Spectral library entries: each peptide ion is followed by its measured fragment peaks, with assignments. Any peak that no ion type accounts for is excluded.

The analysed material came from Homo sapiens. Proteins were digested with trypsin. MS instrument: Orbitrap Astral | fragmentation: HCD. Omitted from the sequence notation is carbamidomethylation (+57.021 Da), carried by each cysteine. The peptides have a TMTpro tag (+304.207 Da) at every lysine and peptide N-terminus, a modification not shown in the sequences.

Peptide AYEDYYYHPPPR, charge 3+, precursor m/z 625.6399
110.071|84 [imm H];
112.086|5 [imm R-NH3];
136.075|100 [imm Y];
158.092|7 [y1-NH3];
175.119|18 [y1];
235.118|5 [internal HP];
272.172|5 [y2];
301.128|4 [internal YH];
348.258|5 [a1];
352.196|9 [y3-NH3];
369.224|18 [y3];
376.250|29 [b1];
449.250|5 [y4-NH3];
466.276|93 [y4];
539.318|27 [b2];
603.333|16 [y5];
668.355|10 [b3];
766.399|5 [y6];
783.382|52 [b4];
918.448|7 [a5];
946.451|28 [b5];
1081.514|8 [a6];
1109.515|15 [b6];
1272.568|4 [b7];
1499.672|4 [y11]
Reliability: 0.99

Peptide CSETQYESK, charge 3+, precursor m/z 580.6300
136.075|100 [imm Y];
199.071|11 [internal SE-H2O];
212.103|8 [internal TQ-H2O];
217.081|7 [internal SE];
230.113|16 [internal TQ];
265.118|10 [internal YE-CO];
269.679|5 [y2^2];
293.112|13 [internal YE];
305.215|15 [tag ion];
437.249|5 [a1];
451.320|43 [y1];
465.245|39 [b1];
520.341|5 [y2-H2O];
524.280|7 [a2];
534.266|11 [b2-H2O];
538.352|100 [y2];
552.278|28 [b2];
574.627|4 [parent-H2O^3];
649.382|16 [y3-H2O];
653.323|11 [a3];
663.307|5 [b3-H2O];
667.394|43 [y3];
681.320|73 [b3];
754.373|9 [a4];
764.357|18 [b4-H2O];
782.368|25 [b4];
830.456|24 [y4];
882.433|10 [a5];
892.416|11 [b5-H2O];
910.425|39 [b5];
1073.489|4 [b6]
Reliability: 0.99

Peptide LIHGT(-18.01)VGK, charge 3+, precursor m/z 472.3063
110.071|100 [imm H];
195.088|20 [internal HG];
240.135|5 [internal GT(-18.01)V];
305.213|14 [tag ion];
334.725|14 [b3^2];
363.233|13 [b4^2];
374.236|7 [y5^2];
390.306|10 [a1];
404.752|49 [b5^2];
418.298|56 [b1];
442.771|4 [y6^2];
451.317|10 [y1];
503.390|9 [a2];
508.340|50 [y2];
531.380|70 [b2];
607.409|16 [y3];
640.451|6 [a3];
668.442|3 [b3];
690.446|16 [y4];
747.472|11 [y5];
808.496|6 [b5]
Reliability: 0.90